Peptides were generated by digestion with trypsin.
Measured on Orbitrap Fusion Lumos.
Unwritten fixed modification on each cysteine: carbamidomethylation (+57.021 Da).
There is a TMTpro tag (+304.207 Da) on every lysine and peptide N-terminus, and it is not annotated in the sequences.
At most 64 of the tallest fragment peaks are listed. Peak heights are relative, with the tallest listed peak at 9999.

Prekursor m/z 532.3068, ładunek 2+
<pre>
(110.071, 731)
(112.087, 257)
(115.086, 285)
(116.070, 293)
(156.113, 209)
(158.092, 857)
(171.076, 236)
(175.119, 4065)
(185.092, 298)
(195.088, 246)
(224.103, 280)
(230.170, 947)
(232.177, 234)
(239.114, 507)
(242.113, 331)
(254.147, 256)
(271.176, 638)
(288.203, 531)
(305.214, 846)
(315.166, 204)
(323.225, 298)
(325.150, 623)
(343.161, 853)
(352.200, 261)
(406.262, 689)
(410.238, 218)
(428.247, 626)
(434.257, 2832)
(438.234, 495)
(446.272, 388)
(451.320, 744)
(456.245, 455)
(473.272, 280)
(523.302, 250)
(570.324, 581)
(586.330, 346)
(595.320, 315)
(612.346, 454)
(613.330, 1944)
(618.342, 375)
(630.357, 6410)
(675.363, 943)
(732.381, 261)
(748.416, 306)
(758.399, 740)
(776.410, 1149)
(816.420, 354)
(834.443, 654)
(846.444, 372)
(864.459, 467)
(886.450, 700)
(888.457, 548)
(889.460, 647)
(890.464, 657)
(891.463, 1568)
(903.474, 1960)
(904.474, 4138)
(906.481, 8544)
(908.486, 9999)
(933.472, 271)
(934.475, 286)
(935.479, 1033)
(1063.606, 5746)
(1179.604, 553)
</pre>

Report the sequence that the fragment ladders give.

Precursor m/z 532.3068 at 2+ works out to 1062.599 Da neutral mass.

Take water plus a proton (19.018) as the start and read the y series from the C-terminus:
y1 175.119: +156.101 = R
y2 288.203: +113.084 = L/I
y4 446.272: +158.069 = maybe A + S, or G + T; order not shown
y6 630.357: +184.085 = maybe P + S; order not shown
Step from the final y ion to the whole peptide (MH+): 433.25 = E with the terminal +304.21

b ladder (N-terminus first), start = proton (1.007):
b1 434.257: +433.250 = E with the terminal +304.21
b3 618.342: +184.085 = maybe P + S; order not shown
b4 675.363: +57.021 = G
b5 776.410: +101.047 = T
From: last b ion; to: whole peptide (MH+ - H2O); difference: 269.19 = maybe L/I + R; order not shown

These steps get as far as E{184.085}GTLR, leaving the gaps open. I and L are not distinguished.

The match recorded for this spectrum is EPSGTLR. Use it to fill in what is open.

184.085 = PS (calculated 184.085)
Whole peptide: calculated 1062.599 Da, measured 1062.599.

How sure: 0.98
Interpreted peaks: 112.09 is Imm-R-NH3, 158.09 is y1-NH3, 175.12 is y1, 224.10 is int PSG-H2O, 242.11 is int PSG, 271.18 is y2-NH3, 288.20 is y2, 305.21 is cleaved tag, 343.16 is int PSGT, 406.26 is a1, 434.26 is b1, 446.27 is y4, 456.25 is int PSGTL, 523.30 is parent-H2O++, 612.35 is y6-H2O, 613.33 is y6-NH3, 618.34 is b3, 630.36 is y6, 675.36 is b4, 748.42 is a5, 758.40 is b5-H2O, 776.41 is b5, 1063.61 is parent